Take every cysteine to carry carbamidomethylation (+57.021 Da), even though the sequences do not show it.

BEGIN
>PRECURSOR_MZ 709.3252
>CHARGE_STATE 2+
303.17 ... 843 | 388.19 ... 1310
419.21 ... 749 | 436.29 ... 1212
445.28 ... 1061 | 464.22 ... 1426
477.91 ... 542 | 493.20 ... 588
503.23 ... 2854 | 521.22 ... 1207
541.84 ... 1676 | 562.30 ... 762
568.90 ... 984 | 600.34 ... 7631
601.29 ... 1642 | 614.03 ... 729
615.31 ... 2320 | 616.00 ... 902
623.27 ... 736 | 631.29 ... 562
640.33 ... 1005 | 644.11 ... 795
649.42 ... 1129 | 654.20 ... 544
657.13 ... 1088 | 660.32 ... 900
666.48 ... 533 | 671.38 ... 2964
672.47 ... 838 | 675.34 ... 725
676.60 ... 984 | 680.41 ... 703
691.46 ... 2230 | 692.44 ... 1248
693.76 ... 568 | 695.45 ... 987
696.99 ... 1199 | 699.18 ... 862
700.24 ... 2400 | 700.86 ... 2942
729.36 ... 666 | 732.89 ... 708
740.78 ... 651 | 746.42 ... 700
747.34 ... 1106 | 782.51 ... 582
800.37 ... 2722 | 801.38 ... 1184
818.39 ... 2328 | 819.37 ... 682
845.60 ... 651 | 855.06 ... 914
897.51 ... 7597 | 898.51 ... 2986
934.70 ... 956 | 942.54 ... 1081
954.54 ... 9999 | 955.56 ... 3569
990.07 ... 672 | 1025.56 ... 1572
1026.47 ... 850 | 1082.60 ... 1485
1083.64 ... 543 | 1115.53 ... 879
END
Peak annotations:
  303.17 y2
  436.29 a5
  464.22 b5
  477.91 y9++
  493.20 a6
  503.23 b6-H2O or y4
  521.22 b6
  541.84 y11++
  600.34 y5
  601.29 y5 iso1
  615.31 y12++
  671.38 y6
  672.47 y6 iso1
  700.24 p-H2O++
  729.36 b8-H2O
  747.34 b8
  782.51 y7-H2O
  800.37 y7 or b9-H2O
  818.39 b9
  819.37 b9 iso1
  897.51 y8
  898.51 y8 iso1
  954.54 y9
  955.56 y9 iso1
  1025.56 y10
  1026.47 y10 iso1
  1082.60 y11
  1083.64 y11 iso1
  1115.53 b12
Top candidate: MGFGAGPEAPAEQR, very strong, 99%
Modifications: none
Intensity explained: 66%
Backbone bonds with an ion: 8 of 13
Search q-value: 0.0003

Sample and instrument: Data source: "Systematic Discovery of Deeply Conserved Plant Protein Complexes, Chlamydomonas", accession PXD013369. Source species: Chlamydomonas reinhardtii. The sample: run type: fraction series; strain: UTEX 2337 (cell wall-less); material: whole cells; extract: nuclear extract (CelLytic PN kit); method: size exclusion fractionation (BioSep-SEC-s4000), Orbitrap Fusion; fraction: 34. Digest: trypsin. Low-resolution MS/MS; allow 0.5 m/z on fragment masses.